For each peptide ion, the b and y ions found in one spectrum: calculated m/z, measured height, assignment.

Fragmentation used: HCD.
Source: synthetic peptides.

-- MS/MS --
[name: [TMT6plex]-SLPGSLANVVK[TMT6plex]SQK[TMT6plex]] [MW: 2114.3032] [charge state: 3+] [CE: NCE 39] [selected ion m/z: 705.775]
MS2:
317.202 | 1.00 = b(1)
376.276 | 0.32 = y(1)
430.286 | 0.90 = b(2)
474.816 | 0.14 = y(4)++
504.334 | 0.13 = y(2)
524.350 | 0.17 = y(5)++
527.339 | 0.02 = b(3)
573.884 | 0.10 = y(6)++
584.361 | 0.08 = b(4)
591.366 | 0.41 = y(3)
630.906 | 0.10 = y(7)++
666.424 | 0.10 = y(8)++
671.393 | 0.19 = b(5)
722.966 | 0.04 = y(9)++
762.979 | 0.14 = b(11)++
766.482 | 0.08 = y(10)++
784.477 | 0.12 = b(6)
794.993 | 0.05 = y(11)++
806.495 | 0.04 = b(12)++
843.519 | 0.66 = y(12)++
855.514 | 0.10 = b(7)
870.525 | 0.04 = b(13)++
900.061 | 0.08 = y(13)++
948.624 | 0.18 = y(4)
969.557 | 0.12 = b(8)
1047.693 | 0.10 = y(5)
1068.625 | 0.06 = b(9)
1146.761 | 0.02 = y(6)
1167.693 | 0.03 = b(10)
1260.804 | 0.04 = y(7)
1331.841 | 0.03 = y(8)

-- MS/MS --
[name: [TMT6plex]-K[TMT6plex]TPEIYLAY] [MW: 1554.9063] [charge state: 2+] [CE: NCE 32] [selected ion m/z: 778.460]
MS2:
182.081 | 0.03 = y(1)
253.118 | 0.04 = y(2)
457.789 | 0.25 = b(4)++
514.331 | 0.38 = b(5)++
587.428 | 0.04 = b(1)
595.863 | 1.00 = b(6)++
652.405 | 0.68 = b(7)++
687.924 | 0.34 = b(8)++
914.571 | 0.06 = b(4)
1027.655 | 0.08 = b(5)
1190.719 | 0.09 = b(6)
1303.803 | 0.02 = b(7)

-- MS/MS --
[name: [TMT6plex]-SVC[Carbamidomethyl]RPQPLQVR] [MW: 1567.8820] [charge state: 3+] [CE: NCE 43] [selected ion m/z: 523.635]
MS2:
175.119 | 1.00 = y(1)
274.187 | 0.14 = y(2)
317.202 | 0.83 = b(1)
366.705 | 0.17 = b(4)++
402.246 | 0.13 = y(3)
415.231 | 0.06 = b(5)++
416.271 | 0.77 = b(2)
479.261 | 0.72 = b(6)++
497.301 | 0.02 = y(8)++
515.330 | 0.14 = y(4)
527.787 | 0.10 = b(7)++
576.301 | 0.23 = b(3)
577.317 | 0.09 = y(9)++
584.329 | 0.11 = b(8)++
612.383 | 0.71 = y(5)
648.358 | 0.06 = b(9)++
732.402 | 0.02 = b(4)
740.441 | 0.08 = y(6)
829.455 | 0.04 = b(5)
837.494 | 0.63 = y(7)
957.514 | 0.02 = b(6)

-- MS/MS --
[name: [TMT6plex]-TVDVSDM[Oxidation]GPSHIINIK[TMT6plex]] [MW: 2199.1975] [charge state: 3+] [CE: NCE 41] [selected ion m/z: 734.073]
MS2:
331.218 | 0.25 = b(1)
376.276 | 0.86 = y(1)
430.286 | 0.19 = b(2)
483.819 | 0.05 = y(6)++
489.360 | 0.39 = y(2)
545.313 | 1.00 = b(3)
575.861 | 0.02 = y(8)++
603.403 | 0.68 = y(3)
644.382 | 0.36 = b(4)
686.324 | 0.02 = b(11)++
716.487 | 0.91 = y(4)
731.414 | 0.20 = b(5)
829.571 | 0.33 = y(5)
846.441 | 0.86 = b(6)
966.630 | 0.06 = y(6)
993.476 | 0.07 = b(7)
1050.497 | 0.14 = b(8)
1053.662 | 0.03 = y(7)
1234.582 | 0.06 = b(10)

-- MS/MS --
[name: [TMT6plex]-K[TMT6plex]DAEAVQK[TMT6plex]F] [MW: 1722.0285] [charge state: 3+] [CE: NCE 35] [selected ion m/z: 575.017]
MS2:
166.086 | 0.08 = y(1)
294.218 | 0.06 = b(1)++
351.731 | 1.00 = b(2)++
387.250 | 0.18 = b(3)++
451.771 | 0.73 = b(4)++
487.290 | 0.72 = b(5)++
523.344 | 0.33 = y(2)
536.824 | 0.43 = b(6)++
600.853 | 0.32 = b(7)++
651.403 | 0.44 = y(3)
702.455 | 0.14 = b(2)
750.471 | 0.19 = y(4)
821.508 | 0.23 = y(5)
902.535 | 0.07 = b(4)
950.551 | 0.04 = y(6)
973.572 | 0.10 = b(5)
1021.588 | 0.26 = y(7)
1072.640 | 0.06 = b(6)
1136.615 | 0.04 = y(8)
1200.699 | 0.08 = b(7)